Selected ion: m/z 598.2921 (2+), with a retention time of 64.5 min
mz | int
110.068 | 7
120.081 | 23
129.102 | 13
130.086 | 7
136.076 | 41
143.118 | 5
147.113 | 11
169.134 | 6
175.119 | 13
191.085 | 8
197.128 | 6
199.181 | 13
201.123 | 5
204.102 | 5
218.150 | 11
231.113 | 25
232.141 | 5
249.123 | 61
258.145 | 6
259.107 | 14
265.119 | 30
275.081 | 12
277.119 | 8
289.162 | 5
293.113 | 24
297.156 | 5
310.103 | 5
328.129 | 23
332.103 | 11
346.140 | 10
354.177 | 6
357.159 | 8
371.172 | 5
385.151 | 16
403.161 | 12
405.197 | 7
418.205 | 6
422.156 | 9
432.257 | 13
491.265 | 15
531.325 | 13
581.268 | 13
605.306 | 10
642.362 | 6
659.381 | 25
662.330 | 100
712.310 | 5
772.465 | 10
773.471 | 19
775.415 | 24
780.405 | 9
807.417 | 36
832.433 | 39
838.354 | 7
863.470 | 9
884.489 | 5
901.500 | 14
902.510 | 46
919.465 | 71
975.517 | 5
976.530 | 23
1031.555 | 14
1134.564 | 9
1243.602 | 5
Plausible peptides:
1. EFSGLGNC(cam)LAK: 99%
Elemental formula: C51H82N14O17S
Calculated mass: 1194.5703 Da
Precursor error: -0.6 ppm
Intensity explained: 45%
Bond coverage: 8 of 10
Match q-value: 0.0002
From protein: ADP/ATP translocase (g.14625, A0A1B6FIQ2)
Residues: 154-164
Order not fixed by the main ion series: E1-F2, C8-L9
Ions assigned: 120.081 is immonium F, 129.102 is y1-H2O, 130.086 is y1-NH3, 147.113 is y1, 201.123 is y2-NH3, 218.150 is y2, 249.123 is a2, 258.145 is SGL internal, 259.107 is b2-H2O, 275.081 is NC(cam) internal, 277.119 is b2, 332.103 is GNC(cam) internal, 346.140 is b3-H2O, 403.161 is b4-H2O, 491.265 is y4, 605.306 is y5, 662.330 is y6, 775.415 is y7, 832.433 is y8, 919.465 is y9
Further peaks fit a co-eluting peptide: YEELQVTVGR, charge 2, m/z 597.31; its peaks: 175.119 is y1, 232.141 is y2, 293.113 is b2, 422.156 is b3, 432.257 is y4, 531.325 is y5, 659.381 is y6, 772.465 is y7

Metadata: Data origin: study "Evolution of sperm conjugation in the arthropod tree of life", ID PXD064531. Recorded for this sample: organism: Cuerna striata; material: spermatostyles (pooled from several males); extract: SDS-PAGE gel slice, in-gel tryptic digest; fraction: gel slice 4. The digesting enzyme was trypsin. Data were collected on Orbitrap Fusion Lumos.